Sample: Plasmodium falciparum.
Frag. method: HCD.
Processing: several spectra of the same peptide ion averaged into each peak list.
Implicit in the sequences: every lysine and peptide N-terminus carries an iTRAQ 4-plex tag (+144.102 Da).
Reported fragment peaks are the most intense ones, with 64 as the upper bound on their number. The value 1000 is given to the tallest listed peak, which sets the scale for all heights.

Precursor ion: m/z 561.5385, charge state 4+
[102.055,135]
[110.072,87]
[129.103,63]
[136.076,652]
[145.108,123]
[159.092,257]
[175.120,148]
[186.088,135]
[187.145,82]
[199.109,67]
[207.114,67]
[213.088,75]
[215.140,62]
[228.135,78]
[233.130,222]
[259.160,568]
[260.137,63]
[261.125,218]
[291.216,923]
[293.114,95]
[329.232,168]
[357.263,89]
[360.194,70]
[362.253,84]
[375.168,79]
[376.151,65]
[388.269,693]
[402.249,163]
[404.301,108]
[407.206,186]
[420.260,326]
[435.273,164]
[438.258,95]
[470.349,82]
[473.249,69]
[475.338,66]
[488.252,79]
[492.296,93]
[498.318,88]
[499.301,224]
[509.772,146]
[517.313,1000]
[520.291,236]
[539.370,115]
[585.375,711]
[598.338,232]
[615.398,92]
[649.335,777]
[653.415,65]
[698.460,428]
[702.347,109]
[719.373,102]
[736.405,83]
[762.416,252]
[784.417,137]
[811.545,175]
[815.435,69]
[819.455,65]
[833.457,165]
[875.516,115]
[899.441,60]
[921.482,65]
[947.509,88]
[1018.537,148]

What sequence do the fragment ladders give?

The precursor is at m/z 561.5385, its charge is 4+, and its neutral mass is 2242.125 Da.

Reading from the C-terminal end, the y series starts at water plus a proton (19.018):
y1 291.216: +272.198 = K(+144.10)
y2 420.260: +129.044 = E
y3 517.313: +97.053 = P
y5 719.373: +202.060 = a gap that may be A + M, or C + V, or D + S (this step gives no order)
Last y ion to MH+: 1523.76 = a gap that this step does not resolve

The b-ion series, read from the N-terminus, with a start of 1.007 (one proton):
b1 260.137: +259.130 = D with the terminal +144.10
b2 407.206: +147.069 = F
b3 520.291: +113.085 = L/I
b4 649.335: +129.044 = E
b5 762.416: +113.081 = L/I
b6 833.457: +71.041 = A
b7 947.509: +114.052 = N
b8 1018.537: +71.028 = A

Joining the ladders at b 1018.537 and y 719.373: 506.23 = a gap that this step does not resolve

So far the sequence reads DFLELANA<506.23><202.060>PEK, with masses in place of the unread parts. L = Leu or Ile.

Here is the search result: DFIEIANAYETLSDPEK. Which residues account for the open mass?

The gap of 506.23 is YETL, calculated 506.238.
The gap of 202.060 is SD, calculated 202.059.
The peptide's calculated mass is 2242.125 Da.

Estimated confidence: 99%
Identified fragments: {"immonium E": 102.055, "immonium Y": 136.076, "cleaved tag": 145.108, "internal AN": 186.088, "internal TL-CO": 187.145, "internal DP": 213.088, "internal TL": 215.140, "y3++": 259.160, "b1": 260.137, "y1": 291.216, "internal YE": 293.114, "y5++": 360.194, "y2-H2O": 402.249, "b2": 407.206, "y2": 420.260, "a3": 492.296, "y3-H2O": 499.301, "y3": 517.313, "b3": 520.291, "b4": 649.335, "y5-NH3": 702.347, "y5": 719.373, "b5": 762.416, "b6": 833.457, "b7": 947.509, "b8": 1018.537}